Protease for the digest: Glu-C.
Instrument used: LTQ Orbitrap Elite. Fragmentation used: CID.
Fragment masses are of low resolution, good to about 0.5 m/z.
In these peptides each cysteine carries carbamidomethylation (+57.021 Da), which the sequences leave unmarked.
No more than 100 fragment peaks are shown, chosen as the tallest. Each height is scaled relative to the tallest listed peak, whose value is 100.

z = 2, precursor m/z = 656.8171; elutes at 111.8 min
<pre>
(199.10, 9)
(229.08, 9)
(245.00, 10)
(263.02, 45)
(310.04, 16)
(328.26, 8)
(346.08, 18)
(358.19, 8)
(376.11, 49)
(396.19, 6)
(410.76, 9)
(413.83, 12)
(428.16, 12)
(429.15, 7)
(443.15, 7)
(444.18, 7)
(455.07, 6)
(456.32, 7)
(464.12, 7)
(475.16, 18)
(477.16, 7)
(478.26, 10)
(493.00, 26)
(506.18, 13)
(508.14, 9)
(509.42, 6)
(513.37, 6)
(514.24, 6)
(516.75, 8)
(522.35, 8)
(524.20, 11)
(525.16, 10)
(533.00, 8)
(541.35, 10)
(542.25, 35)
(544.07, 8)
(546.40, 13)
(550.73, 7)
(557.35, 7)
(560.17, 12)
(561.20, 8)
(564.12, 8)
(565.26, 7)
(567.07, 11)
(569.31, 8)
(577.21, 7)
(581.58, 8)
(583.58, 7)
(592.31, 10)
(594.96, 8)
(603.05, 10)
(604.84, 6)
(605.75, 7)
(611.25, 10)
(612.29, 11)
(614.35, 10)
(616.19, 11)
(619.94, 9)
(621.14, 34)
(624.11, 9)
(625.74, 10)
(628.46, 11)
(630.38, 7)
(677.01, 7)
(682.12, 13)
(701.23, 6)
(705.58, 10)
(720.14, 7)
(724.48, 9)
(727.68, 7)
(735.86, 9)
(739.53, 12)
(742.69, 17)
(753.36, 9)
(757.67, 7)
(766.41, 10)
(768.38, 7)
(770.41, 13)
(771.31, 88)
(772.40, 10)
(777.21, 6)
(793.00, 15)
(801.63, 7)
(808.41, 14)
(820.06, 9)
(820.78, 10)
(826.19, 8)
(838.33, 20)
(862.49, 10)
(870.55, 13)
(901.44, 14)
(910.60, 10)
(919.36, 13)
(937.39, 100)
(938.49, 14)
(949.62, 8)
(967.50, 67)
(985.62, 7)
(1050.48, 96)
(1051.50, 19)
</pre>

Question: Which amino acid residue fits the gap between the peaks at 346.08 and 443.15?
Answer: A difference of 97.07 is observed; it matches proline (P), residue mass 97.05.

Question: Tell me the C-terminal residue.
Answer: Residue: glutamate (E).

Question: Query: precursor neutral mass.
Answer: By the relation M = (m/z − 1.00728) × 2, M is 1311.620 Da.

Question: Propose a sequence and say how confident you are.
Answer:
  (ac)-SSEPVPQAVIDE - 99%

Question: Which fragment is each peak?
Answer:
  263.02 y2 +DE
  376.11 y3 +I
  475.16 y4 +V
  771.31 y7 +PQA
  967.50 y9 +PV
  346.08 b3 +(ac)-SSE
  443.15 b4 +P
  542.25 b5 +V
  838.33 b8 +PQA
  937.39 b9 +V
  1050.48 b10 +I
  245.00 y2-H2O
  753.36 y7-H2O
  199.10 b2-H2O
  524.20 b5-H2O
  621.14 b6-H2O
  919.36 b9-H2O
  772.40 y7 13C
  938.49 b9 13C
  1051.50 b10 13C

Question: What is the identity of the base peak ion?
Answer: What appears at m/z 937.39 is b9, namely the first 9 residues (SSEPVPQAV), charge 1+.

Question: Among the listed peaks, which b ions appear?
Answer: b3, b4, b5, b8, b9 and b10.

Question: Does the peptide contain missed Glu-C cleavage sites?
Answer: Missed sites: 0.

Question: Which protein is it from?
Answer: Deoxyhypusine hydroxylase (lia1, Q9P6K9), residues 2 to 13.